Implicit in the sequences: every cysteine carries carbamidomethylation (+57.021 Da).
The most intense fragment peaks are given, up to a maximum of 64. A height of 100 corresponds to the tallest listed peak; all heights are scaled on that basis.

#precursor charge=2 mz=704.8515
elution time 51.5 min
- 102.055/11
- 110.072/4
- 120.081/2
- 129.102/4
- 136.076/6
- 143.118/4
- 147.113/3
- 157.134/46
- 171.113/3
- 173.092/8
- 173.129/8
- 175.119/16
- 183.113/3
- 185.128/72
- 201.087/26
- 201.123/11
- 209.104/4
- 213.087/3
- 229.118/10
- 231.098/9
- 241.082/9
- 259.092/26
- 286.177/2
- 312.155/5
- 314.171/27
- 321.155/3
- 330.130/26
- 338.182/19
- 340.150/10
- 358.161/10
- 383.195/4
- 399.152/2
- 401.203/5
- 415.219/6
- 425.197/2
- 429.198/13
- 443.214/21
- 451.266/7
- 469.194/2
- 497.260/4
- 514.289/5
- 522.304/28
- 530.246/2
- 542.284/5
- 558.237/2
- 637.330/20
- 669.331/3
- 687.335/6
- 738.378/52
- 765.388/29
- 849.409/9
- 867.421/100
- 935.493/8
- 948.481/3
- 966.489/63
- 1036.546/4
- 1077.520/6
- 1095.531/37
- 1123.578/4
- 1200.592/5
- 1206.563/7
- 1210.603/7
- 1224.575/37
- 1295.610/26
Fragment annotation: 175.119 y1 +R; 338.182 y2 +Y; 451.266 y3 +I; 522.304 y4 +A; 637.330 y5 +D; 738.378 y6 +T; 867.421 y7 +E; 966.489 y8 +V; 1095.531 y9 +E; 1224.575 y10 +E; 1295.610 y11 +A; 185.128 b2 +IA; 314.171 b3 +E; 443.214 b4 +E; 542.284 b5 +V; 321.155 y2-NH3; 849.409 y7-H2O; 948.481 y8-H2O; 1077.520 y9-H2O; 1206.563 y10-H2O; 157.134 a2; 286.177 a3; 415.219 a4; 514.289 a5; 173.092 AE-CO internal; 201.087 AE internal; 201.123 EV-CO internal; 213.087 ET-H2O internal; 229.118 EV internal; 231.098 ET internal; 241.082 EE-H2O internal; 259.092 EE internal; 330.130 AEE internal; 340.150 EEV-H2O internal; 358.161 EEV internal; 401.203 TDAI internal; 429.198 AEEV internal; 102.055 immonium E; 136.076 immonium Y
Top candidate: IAEEVETDAIYR
Confidence: firm, 99%
Other candidates: none found
Precursor mass error: +0.2 ppm; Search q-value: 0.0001; Protein match: Pyruvate kinase (pyk, A0A3G8M4A2); Precursor neutral mass: 1407.688 Da

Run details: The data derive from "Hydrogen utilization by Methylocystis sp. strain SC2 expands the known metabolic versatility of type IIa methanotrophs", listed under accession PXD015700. The sample material stems from Methylocystis hydrogenophila. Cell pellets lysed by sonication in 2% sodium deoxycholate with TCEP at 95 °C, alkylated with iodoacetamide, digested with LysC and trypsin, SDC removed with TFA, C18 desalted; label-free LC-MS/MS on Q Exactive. Sample details: strain: SC2; material: cells. The proteins underwent trypsin digestion. The instrument in this experiment was Q Exactive.